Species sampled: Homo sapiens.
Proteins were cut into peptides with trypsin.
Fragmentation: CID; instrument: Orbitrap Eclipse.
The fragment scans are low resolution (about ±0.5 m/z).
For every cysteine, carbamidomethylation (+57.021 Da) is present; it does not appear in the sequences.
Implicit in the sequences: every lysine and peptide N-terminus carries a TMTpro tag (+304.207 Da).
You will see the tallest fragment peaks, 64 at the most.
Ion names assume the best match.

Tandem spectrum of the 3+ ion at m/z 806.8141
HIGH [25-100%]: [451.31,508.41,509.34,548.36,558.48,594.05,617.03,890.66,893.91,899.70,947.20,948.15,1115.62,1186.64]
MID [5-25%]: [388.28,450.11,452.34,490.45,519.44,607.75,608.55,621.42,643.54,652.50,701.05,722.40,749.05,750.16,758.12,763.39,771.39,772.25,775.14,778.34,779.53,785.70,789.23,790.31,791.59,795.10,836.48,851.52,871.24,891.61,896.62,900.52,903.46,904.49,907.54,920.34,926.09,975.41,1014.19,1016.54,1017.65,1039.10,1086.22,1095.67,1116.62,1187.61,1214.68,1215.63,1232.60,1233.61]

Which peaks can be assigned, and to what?
- y1, 451.31
- y2, 508.41
- y3, 621.42
- y4, 722.40
- y5, 836.48
- y6, 907.54
- y9, 1232.60
- y9 2+, 617.03
- y10 2+, 652.50
- b5, 903.46
- b6, 1016.54
- b7, 1115.62
- b7 2+, 558.48
- b8, 1186.64
- b8 2+, 594.05
- b14 2+, 899.70
- y9-H2O, 1214.68
- y9-NH3, 1215.63
- y10-H2O 2+, 643.54
- b15-H2O 2+, 947.20
- b16-H2O 2+, 975.41
- y2 13C, 509.34
- b5 13C, 904.49
- b6 13C, 1017.65
- b7 13C, 1116.62
- b8 13C, 1187.61
- y9 13C, 1233.61

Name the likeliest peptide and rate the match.
  WADLLLVAPLDANTLGK - 99%

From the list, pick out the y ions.
y1, y2, y3, y4, y5, y6, y9 and y10.

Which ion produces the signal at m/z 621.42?
The ion y3 gives the peak at m/z 621.42; it corresponds to the last 3 residues (LGK), charge 1+.

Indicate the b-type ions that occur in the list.
b5, b6, b7, b8 and b14.

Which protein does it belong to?
Phosphopantothenoylcysteine decarboxylase (PPCDC, Q96CD2), residues 94 to 110.